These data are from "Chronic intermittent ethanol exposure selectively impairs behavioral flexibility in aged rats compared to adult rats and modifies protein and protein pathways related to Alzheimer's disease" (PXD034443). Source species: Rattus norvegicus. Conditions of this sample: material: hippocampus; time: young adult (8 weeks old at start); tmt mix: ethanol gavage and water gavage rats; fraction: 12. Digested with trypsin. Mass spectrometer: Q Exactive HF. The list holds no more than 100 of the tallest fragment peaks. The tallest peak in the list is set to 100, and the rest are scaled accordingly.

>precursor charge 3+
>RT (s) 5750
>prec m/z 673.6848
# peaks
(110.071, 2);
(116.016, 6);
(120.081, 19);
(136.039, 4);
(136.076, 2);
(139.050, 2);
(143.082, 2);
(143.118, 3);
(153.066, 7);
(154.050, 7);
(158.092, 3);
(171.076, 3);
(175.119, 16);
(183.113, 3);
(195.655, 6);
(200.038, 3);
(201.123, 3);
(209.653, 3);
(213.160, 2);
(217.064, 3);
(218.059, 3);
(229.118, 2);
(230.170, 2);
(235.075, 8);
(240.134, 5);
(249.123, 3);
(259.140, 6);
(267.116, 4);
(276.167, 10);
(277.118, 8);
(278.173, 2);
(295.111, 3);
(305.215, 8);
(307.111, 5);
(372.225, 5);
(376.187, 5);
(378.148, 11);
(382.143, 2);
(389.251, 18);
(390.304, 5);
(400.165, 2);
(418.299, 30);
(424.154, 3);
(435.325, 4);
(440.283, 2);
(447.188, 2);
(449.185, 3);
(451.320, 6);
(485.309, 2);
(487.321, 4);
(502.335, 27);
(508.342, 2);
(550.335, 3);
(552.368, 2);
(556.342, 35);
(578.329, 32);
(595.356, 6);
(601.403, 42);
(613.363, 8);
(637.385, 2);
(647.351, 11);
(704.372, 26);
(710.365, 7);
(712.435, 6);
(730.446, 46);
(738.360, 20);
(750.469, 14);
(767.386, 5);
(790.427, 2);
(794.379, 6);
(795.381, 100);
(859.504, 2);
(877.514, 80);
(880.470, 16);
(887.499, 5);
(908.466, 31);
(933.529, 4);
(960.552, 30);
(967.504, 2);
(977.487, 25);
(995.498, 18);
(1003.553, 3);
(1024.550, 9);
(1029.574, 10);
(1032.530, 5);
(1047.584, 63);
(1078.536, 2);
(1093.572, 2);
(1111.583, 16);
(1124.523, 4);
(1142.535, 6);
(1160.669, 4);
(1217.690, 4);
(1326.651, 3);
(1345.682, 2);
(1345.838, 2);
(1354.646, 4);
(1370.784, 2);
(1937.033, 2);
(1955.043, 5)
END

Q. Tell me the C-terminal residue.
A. It is arginine (R).

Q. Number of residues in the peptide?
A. 14 residues.

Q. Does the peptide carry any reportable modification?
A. Yep: a TMTpro tag on the N-terminus, carbamidomethylation on C2, carbamidomethylation on C3 and oxidation on M7.

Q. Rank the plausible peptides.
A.
  (+304.21)-LC(+57.02)C(+57.02)GLSM(+15.99)FEVILTR 99%

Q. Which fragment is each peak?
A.
- y1+, 175.12
- y2+, 276.17
- y3+, 389.25
- y4+, 502.34
- y5+, 601.40
- y6+, 730.45
- y7+, 877.51
- y8+, 1024.55
- y9+, 1111.58
- b1+, 418.30
- b2+, 578.33
- b3+, 738.36
- b4+, 795.38
- b5+, 908.47
- b6+, 995.50
- b7+, 1142.54
- y1-NH3+, 158.09
- y2-NH3+, 259.14
- y3-NH3+, 372.23
- y4-NH3+, 485.31
- y6-H2O+, 712.44
- y7-H2O+, 859.50
- y8-CH4SO+, 960.55
- y9-CH4SO+, 1047.58
- y9-H2O+, 1093.57
- y10-CH4SO+, 1160.67
- y11-CH4SO+, 1217.69
- b6-H2O+, 977.49
- b7-CH4SO+, 1078.54
- b7-H2O+, 1124.52
- b9-CH4SO+, 1354.65
- a1+, 390.30
- a2+, 550.34
- a3+, 710.37
- a4+, 767.39
- a5+, 880.47
- a6+, 967.50
- int. LS-H2O, 183.11
- int. LS, 201.12
- int. VI, 213.16
- int. SM(+15.99)-H2O, 217.06
- int. C(+57.02)G, 218.06
- int. EV, 229.12
- int. SM(+15.99), 235.08
- int. FE-CO, 249.12
- int. M(+15.99)F-CO, 267.12
- int. FE, 277.12
- int. M(+15.99)F, 295.11
- int. FEV, 376.19
- int. SM(+15.99)F, 382.14
- int. M(+15.99)FE, 424.15
- F immonium, 120.08
- cleaved tag, 305.22

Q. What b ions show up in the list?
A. b1, b2, b3, b4, b5, b6 and b7.

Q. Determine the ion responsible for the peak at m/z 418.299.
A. For m/z 418.299, the assignment is b1+: the first residue (L), charge 1+.

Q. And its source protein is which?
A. Cytoplasmic FMR1-interacting protein (Cyfip2, A0A0G2JT63), residues 1110 to 1123 (other genes whose proteins hold it: 1).

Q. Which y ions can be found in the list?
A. y1, y2, y3, y4, y5, y6, y7, y8 and y9.